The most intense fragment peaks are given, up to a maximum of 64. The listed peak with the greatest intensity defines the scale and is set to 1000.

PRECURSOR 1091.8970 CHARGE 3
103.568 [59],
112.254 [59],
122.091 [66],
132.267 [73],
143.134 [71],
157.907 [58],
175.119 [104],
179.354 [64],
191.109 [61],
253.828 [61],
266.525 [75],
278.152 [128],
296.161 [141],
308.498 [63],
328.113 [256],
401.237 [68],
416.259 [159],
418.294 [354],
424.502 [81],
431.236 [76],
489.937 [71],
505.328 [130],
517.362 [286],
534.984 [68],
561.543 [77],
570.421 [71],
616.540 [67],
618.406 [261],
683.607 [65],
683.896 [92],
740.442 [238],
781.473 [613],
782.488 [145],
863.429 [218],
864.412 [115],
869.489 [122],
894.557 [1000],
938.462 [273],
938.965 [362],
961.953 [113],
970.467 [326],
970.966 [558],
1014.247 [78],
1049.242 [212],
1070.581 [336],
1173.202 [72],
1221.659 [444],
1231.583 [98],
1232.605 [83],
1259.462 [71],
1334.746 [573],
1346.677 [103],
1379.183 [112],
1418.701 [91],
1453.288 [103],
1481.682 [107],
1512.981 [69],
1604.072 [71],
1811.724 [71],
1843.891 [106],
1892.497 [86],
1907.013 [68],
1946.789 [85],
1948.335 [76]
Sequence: (itraq8)-SILYLPDDLPPTYSYTNM(ox)EPVQGALR (0.85)
Mods: an iTRAQ 8-plex tag on the N-terminus and oxidation on M18; Formula: C141[13C]7H229N34[15N]O46S; Theoretical neutral mass: 3272.6582 Da; Mass error: +3.4 ppm; Cleavages seen: 11 of 25; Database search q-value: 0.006; Organism: Phaeodactylum tricornutum; Observed mass: 3272.669 Da; Order not fixed by the main ion series: S1-I2, P6-D8, P10-Y13, S14-M18, P20-Q22, G23-L25
Fragment matches:
175.119 → y_1
296.161 → internal PPT
328.113 → internal PDD
416.259 → y_4
505.328 → b_2
618.406 → b_3
740.442 → y_7
781.473 → b_4
864.412 → y_15-H2O^2+
869.489 → y_8
894.557 → b_5
938.462 → y_17-CH4SO^2+
938.965 → y_17-CH4SO^2+ 13C
961.953 → y_17-NH3^2+
970.467 → y_17^2+
970.966 → y_17^2+ 13C
1221.659 → b_8
1334.746 → b_9
1481.682 → y_13

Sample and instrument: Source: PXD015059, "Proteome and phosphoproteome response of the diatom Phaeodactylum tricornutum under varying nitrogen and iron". The sample was obtained from Phaeodactylum tricornutum. The sample: material: cells. Digested with trypsin. For these measurements the instrument was LTQ Orbitrap Velos.